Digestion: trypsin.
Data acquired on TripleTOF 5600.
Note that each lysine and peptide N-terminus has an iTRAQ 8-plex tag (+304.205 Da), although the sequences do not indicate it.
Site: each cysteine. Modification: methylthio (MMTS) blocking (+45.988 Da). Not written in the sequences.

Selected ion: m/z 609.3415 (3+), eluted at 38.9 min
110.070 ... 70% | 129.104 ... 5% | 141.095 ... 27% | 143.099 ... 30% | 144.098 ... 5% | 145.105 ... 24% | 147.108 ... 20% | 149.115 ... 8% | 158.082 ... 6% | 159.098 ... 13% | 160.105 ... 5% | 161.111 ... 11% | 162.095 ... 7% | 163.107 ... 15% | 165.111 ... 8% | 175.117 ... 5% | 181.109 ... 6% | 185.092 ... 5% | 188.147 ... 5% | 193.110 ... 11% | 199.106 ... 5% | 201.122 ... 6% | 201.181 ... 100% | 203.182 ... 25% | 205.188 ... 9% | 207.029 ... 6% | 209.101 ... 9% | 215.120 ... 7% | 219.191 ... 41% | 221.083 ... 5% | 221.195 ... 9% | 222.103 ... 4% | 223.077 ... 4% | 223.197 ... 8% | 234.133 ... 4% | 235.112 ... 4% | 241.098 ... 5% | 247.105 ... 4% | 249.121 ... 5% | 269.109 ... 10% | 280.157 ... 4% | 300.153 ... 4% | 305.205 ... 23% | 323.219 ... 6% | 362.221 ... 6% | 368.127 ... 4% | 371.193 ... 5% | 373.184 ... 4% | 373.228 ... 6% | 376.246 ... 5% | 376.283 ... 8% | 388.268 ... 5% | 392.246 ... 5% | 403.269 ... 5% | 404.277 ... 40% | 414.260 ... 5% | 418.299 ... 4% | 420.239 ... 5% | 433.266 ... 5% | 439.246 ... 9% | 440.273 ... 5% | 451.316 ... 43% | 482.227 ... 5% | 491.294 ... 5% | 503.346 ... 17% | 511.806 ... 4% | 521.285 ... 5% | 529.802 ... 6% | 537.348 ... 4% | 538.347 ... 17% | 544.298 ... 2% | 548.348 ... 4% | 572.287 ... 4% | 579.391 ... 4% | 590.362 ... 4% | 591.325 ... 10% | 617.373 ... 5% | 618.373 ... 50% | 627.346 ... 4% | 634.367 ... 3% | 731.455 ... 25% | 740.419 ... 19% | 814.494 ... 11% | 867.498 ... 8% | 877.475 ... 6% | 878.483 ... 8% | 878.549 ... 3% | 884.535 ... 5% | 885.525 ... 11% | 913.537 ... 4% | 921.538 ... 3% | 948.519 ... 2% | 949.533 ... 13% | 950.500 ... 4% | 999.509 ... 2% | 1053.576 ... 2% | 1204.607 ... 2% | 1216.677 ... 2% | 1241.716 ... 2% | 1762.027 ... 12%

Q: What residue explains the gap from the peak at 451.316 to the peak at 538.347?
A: Observed difference: 87.031. Matching residue: serine (S). Residue mass: 87.032.

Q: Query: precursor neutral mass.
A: 1825.003 Da, obtained as 3 × (m/z − 1.00728).

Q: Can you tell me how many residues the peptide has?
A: Length: 11 residues.

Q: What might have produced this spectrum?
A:
- VVDLM[+15.9949]AHMASK (99%)

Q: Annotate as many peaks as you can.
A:
110.070 → immonium H
376.283 → a1
404.277 → b1
439.246 → y5 2+
451.316 → y1
503.346 → b2
538.347 → y2
618.373 → b3
731.455 → b4
740.419 → y4
814.494 → b5-CH4SO
877.475 → y5
878.483 → b5
885.525 → b6-CH4SO
921.538 → a6
948.519 → y6
949.533 → b6